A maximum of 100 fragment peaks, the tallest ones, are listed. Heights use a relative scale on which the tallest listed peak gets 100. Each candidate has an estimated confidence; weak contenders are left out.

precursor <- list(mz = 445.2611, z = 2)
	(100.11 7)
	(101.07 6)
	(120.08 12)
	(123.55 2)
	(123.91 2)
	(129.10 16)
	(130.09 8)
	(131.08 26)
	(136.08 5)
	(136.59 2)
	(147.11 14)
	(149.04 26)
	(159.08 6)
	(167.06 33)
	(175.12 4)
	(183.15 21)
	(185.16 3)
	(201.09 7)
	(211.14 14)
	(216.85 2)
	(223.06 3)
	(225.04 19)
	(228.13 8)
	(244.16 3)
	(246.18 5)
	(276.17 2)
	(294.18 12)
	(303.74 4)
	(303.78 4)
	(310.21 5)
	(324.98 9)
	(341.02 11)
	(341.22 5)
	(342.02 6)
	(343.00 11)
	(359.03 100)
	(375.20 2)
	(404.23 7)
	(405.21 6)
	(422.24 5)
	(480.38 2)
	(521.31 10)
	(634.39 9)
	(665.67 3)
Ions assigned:
147.11	y1
294.18	y2
422.24	y3
521.31	y4
634.39	y5
159.08	b2
129.10	y1-H2O
130.09	y1-NH3
276.17	y2-H2O
404.23	y3-H2O
405.21	y3-NH3
131.08	a2
228.13	a3
310.21	internal PLV
341.22	internal LVQ
375.20	internal VQF
101.07	immonium Q
120.08	immonium F
Peptide: SAPLVQFK
ID confidence: 0.99
Other contenders: none close
PTMs: none | Theoretical neutral mass: 888.5069 Da | Precursor error: +0.8 ppm | Share of listed intensity explained: 34% | Stretches of unproven order: S1-A2

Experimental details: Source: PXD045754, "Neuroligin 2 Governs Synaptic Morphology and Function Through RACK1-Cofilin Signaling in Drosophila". Sample species: Drosophila melanogaster. Sample details: extract: affinity pull-down. Digested with trypsin. Run on Q Exactive, fragmented with HCD.